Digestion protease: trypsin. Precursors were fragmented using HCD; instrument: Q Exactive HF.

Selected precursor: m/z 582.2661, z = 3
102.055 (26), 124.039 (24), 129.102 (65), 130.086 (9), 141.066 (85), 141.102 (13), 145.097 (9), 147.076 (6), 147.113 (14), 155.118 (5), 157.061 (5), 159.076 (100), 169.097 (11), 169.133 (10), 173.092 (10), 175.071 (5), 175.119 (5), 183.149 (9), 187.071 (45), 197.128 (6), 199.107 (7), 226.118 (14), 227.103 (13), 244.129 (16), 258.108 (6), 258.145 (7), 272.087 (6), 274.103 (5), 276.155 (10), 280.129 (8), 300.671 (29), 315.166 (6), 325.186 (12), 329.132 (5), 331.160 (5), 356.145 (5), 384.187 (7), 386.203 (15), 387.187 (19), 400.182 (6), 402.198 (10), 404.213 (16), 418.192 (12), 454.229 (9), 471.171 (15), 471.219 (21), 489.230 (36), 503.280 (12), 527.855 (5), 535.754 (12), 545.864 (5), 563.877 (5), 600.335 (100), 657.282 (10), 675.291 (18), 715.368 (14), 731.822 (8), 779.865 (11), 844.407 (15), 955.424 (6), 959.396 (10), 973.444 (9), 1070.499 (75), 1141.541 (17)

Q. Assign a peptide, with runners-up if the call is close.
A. GESSDKAPEEDPVQEK
How sure: near certain
Other candidates: n/a

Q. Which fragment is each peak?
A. 102.06 is E immonium, 129.10 is y1-H2O, 130.09 is y1-NH3, 141.10 is internal AP-CO, 147.08 is internal SS-CO, 147.11 is y1, 157.06 is internal SS-H2O, 159.08 is a2, 169.10 is internal AP, 169.13 is internal PV-CO, 175.07 is internal SS, 187.07 is b2, 197.13 is internal PV, 199.11 is internal PE-CO, 227.10 is internal PE, 244.13 is internal DK, 258.11 is internal QE, 258.15 is y2-H2O, 274.10 is b3, 276.16 is y2, 300.67 is y5^2, 315.17 is internal DKA, 325.19 is internal PVQ, 331.16 is internal SDK, 356.15 is internal PEE, 386.20 is y3-H2O, 387.19 is y3-NH3, 402.20 is internal SDKA, 404.21 is y3, 418.19 is internal SSDK, 454.23 is internal PVQE, 471.17 is internal PEED, 503.28 is y4, 535.75 is y9^2, 600.34 is y5, 657.28 is b7-H2O, 675.29 is b7, 715.37 is y6, 779.87 is y14^2, 844.41 is y7, 973.44 is y8, 1070.50 is y9, 1141.54 is y10

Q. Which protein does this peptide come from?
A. Protein TIC110, chloroplastic (TIC110, Q8LPR9, Arabidopsis thaliana), residues 655 to 670; number of other genes with the same peptide: 3.